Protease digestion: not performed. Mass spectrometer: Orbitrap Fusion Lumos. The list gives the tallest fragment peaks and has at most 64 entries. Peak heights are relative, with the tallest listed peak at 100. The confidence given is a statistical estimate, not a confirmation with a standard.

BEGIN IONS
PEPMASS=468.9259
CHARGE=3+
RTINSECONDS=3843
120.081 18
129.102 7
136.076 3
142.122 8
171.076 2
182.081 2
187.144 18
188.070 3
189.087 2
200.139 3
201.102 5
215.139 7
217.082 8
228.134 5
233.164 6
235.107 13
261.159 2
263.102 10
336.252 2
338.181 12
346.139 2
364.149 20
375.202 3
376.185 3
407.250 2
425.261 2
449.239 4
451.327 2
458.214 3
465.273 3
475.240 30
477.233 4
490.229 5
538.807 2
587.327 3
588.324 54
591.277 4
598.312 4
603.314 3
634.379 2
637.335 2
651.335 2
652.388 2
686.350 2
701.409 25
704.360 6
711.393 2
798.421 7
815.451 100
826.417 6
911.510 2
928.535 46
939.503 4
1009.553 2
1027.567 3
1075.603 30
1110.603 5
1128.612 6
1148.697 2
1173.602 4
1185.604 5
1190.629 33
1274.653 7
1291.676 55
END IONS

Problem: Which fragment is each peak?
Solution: 815.451 y_6, 1291.676 y_10, 588.324 y_4, 928.535 y_7, 1190.629 y_9, 475.240 y_3, 1075.603 y_8, 701.409 y_5, 364.149 internal-TDF, 120.081 immonium F, 187.144 a_2, 235.107 internal-DF-CO, 338.181 y_2, 263.102 internal-DF, 217.082 internal-TD, 1274.653 y_10-NH3, 798.421 y_6-NH3, 215.139 b_2, 233.164 internal-FI-CO, 704.360 b_6, 228.134 internal-IN, 490.229 internal-DFIN, 1173.602 y_9-NH3, 477.233 b_4, 449.239 a_4, 375.202 internal-FIN, 376.185 internal-DFI, 200.139 internal-IN-CO, 136.076 immonium Y, 458.214 y_3-NH3, 189.087 internal-TD-CO, 911.510 y_7-NH3, 261.159 internal-FI, 407.250 internal-LHR, 182.081 y_1, 637.335 y_10-H2O^2, 346.139 internal-TDF-H2O, 686.350 b_6-H2O

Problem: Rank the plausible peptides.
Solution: ITDFINILHRY (99%)